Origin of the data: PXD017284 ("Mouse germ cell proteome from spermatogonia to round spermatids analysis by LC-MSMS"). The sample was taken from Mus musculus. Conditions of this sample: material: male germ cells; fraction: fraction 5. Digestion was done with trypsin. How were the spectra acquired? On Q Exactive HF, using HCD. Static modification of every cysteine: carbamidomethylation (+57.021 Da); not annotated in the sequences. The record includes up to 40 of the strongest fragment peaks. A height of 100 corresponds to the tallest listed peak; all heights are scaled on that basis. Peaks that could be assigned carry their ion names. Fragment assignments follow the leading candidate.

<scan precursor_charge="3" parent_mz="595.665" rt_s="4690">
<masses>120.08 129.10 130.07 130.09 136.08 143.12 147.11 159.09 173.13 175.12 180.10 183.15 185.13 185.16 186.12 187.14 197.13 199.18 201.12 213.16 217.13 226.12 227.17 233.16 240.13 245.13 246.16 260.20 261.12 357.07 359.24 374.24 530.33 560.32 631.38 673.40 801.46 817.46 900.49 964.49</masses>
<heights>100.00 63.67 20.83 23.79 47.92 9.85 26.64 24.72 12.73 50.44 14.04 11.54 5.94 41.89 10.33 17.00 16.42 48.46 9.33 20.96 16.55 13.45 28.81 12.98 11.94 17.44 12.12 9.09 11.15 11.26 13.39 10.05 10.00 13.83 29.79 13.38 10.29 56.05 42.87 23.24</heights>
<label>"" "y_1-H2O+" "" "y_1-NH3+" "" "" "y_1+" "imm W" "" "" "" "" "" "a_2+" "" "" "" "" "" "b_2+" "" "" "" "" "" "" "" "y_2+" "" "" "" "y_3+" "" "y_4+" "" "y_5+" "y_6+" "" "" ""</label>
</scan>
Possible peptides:
1) VLLGSEQGSLQLWNIK, strong
Modified residues: none
Chemical formula: C81H133N21O24
Source protein: WD repeat domain 36 (Wdr36, Q3TAQ9)
Position in protein: 167-182
Taxon: Mus musculus